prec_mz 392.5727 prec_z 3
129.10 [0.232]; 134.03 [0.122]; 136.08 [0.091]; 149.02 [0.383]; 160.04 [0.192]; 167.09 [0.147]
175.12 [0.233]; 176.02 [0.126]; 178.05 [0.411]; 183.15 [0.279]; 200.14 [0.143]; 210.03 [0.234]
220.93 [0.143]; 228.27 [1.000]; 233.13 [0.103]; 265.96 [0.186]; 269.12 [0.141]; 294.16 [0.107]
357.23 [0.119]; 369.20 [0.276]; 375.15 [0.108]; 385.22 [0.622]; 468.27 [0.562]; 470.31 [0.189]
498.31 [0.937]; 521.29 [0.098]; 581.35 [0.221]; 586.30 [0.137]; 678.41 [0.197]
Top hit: RVELPIVH[Carbamidomethyl]R
Estimated confidence: strong
PTMs: carbamidomethylation on H8; Elemental formula: C52H90N18O13; Error: +2.4 ppm; Intensity explained: 45%; Backbone bonds with an ion: 6 of 8; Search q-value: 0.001; From protein: Phenoloxidase-activating factor 2 (LOC112467240, A0A6J1R940); Protein positions: 371-379; Order taken from the database: R1-E3
Matched peaks:
y1: 175.12
int. VH[Carbamidomethyl]: 294.16
a3: 357.23
y2: 369.20
b3: 385.22
y3: 468.27
a4: 470.31
b4: 498.31
y4: 581.35
y5: 678.41

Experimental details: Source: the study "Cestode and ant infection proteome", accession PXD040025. The sample under study is from Temnothorax nylanderi. Digestion enzyme: trypsin. Mass spectrometer Q Exactive HF, fragmentation HCD.